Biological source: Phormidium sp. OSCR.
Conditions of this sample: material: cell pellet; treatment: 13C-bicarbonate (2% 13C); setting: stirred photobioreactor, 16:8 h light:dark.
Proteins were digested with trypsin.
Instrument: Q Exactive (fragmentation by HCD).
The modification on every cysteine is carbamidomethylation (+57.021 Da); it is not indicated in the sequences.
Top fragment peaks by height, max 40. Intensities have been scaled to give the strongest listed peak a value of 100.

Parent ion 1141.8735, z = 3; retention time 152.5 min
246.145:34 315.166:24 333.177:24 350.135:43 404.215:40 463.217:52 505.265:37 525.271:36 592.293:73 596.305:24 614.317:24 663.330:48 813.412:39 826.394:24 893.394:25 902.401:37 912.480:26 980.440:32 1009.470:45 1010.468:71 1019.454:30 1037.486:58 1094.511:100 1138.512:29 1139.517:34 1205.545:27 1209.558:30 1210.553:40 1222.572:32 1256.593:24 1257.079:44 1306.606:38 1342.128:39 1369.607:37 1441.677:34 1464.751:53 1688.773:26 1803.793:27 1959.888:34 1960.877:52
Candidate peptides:
1. SLVDGAAQAVYNKFPYTTQM[+15.9949]QGPNYASTAEGK, probability 0.90
Error: -3.0 ppm | Cleavages seen: 14 of 31 | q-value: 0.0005 | Neutral mass: 3422.599 Da | Cleavage: one end was not made by the enzyme | Residues whose order the peaks leave open: S1-A7, Q8-A9, Y11-F14, P15-Q19, P23-N24, E30-K32
Interpreted peaks:
246.145 34 unassigned
315.166 24 y3-H2O
333.177 24 y3
350.135 43 unassigned
404.215 40 y4
463.217 52 int. PYTT
505.265 37 y5
525.271 36 b6-H2O
592.293 73 y6
596.305 24 b7-H2O
614.317 24 b7
663.330 48 y7
813.412 39 b9
826.394 24 y8
893.394 25 unassigned
902.401 37 unassigned
912.480 26 b10
980.440 32 y18^2
1009.470 45 unassigned
1010.468 71 unassigned
1019.454 30 unassigned
1037.486 58 y10
1094.511 100 y11
1138.512 29 unassigned
1139.517 34 unassigned
1205.545 27 y12-NH3
1209.558 30 unassigned
1210.553 40 unassigned
1222.572 32 y12
1256.593 24 y22^2
1257.079 44 unassigned
1306.606 38 unassigned
1342.128 39 unassigned
1369.607 37 y13
1441.677 34 unassigned
1464.751 53 b14
1688.773 26 unassigned
1803.793 27 unassigned
1959.888 34 y18
1960.877 52 y18+i